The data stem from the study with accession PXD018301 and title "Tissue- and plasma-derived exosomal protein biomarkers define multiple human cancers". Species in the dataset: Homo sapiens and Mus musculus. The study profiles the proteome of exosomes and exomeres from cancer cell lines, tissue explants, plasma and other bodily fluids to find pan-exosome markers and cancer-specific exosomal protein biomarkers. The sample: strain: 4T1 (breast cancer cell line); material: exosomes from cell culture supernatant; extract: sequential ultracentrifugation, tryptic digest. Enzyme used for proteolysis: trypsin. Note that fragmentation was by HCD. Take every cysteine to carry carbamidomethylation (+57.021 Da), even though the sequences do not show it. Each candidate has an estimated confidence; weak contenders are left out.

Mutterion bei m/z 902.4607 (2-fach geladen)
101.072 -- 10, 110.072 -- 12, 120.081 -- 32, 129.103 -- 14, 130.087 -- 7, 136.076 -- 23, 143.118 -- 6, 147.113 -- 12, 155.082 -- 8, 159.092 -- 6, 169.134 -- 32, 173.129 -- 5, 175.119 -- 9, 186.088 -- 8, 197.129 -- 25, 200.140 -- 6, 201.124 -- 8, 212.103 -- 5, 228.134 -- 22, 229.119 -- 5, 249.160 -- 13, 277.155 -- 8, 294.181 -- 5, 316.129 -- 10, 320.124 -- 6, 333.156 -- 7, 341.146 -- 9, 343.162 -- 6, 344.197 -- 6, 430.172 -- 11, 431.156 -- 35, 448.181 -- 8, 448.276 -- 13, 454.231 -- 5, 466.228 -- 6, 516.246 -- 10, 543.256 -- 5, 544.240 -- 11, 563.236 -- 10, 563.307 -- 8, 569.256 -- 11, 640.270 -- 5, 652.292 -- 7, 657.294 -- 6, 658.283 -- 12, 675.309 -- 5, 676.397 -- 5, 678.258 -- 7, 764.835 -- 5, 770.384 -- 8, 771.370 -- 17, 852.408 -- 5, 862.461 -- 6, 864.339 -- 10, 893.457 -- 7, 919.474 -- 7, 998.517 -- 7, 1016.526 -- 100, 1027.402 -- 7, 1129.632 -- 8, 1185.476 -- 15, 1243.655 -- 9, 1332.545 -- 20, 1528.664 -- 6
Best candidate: QGFDLNIPGGEIDTSLK
Probability: 0.99
Other contenders: -
Mass error: +1.0 ppm; Explained intensity: 64%; Bond coverage: 11 of 16; Source protein: AHNAK nucleoprotein (Ahnak, E9Q616); Observed mass: 1802.907 Da
Fragment annotation:
  101.072 a1
  120.081 imm(F)
  129.103 y1-H2O
  130.087 y1-NH3
  147.113 y1
  155.082 int. PG
  173.129 int. SL-CO
  186.088 b2
  200.140 int. LN-CO
  201.124 int. SL
  212.103 int. PGG
  228.134 int. LN
  229.119 int. DL
  316.129 b3-NH3
  320.124 int. GFD
  333.156 b3
  341.146 int. PGGE
  343.162 int. DLN
  430.172 b4-H2O
  431.156 b4-NH3
  448.181 b4
  448.276 y4
  454.231 int. PGGEI
  543.256 b5-H2O
  544.240 b5-NH3
  563.307 y5
  569.256 int. PGGEID
  657.294 b6-H2O
  658.283 b6-NH3
  675.309 b6
  770.384 b7-H2O
  771.370 b7-NH3
  862.461 y8
  893.457 precursor-H2O++
  919.474 y9
  998.517 y10-H2O
  1016.526 y10
  1243.655 y12
Looks chimeric with: IYPVFGTYWDNCNR, charge 2, m/z 902.91; its peaks: y1 175.119, b2 277.155, y4 563.236, y5 678.258, y6 864.339, y7 1027.402, y9 1185.476, y10 1332.545, y12 1528.664